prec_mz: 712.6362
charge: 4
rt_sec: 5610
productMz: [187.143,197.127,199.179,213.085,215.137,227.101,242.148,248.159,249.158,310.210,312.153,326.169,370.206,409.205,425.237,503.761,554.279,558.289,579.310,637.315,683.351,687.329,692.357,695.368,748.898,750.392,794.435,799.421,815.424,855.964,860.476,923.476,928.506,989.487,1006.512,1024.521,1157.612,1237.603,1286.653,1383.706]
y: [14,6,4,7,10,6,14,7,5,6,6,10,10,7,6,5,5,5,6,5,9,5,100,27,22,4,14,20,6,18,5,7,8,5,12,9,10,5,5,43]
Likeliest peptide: LQQPDIVETLITLPETQLKEYFTK (99%)
Modified residues: none; Molecular formula: C131H211N29O41; Cleavages seen: 17 of 23; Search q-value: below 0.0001; Observed mass: 2846.516 Da; Order taken from the database: L1-Q2, P4-I6, T16-Q17, Y21-F22, T23-K24
Fragment ions: 248.159 [y2]; 558.289 [y4]; 687.329 [y5]; 815.424 [y6]; 928.506 [y7]; 1157.612 [y9]; 579.310 [y9(2+)]; 1286.653 [y10]; 1383.706 [y11]; 692.357 [y11(2+)]; 748.898 [y12(2+)]; 799.421 [y13(2+)]; 855.964 [y14(2+)]; 242.148 [b2]; 370.206 [b3]; 695.368 [b6]; 794.435 [b7]; 923.476 [b8]; 1024.521 [b9]; 683.351 [y11-18(2+)]; 1006.512 [b9-18]; 187.143 [internal TL-28]; 197.127 [internal TL-18]; 213.085 [internal PD]; 215.137 [internal TL]; 227.101 [internal PE]; 326.169 [internal PDI]; 425.237 [internal PDIV]; 554.279 [internal PDIVE]

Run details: The protease here was trypsin. Spectra from Orbitrap Fusion Lumos, fragmentation method HCD.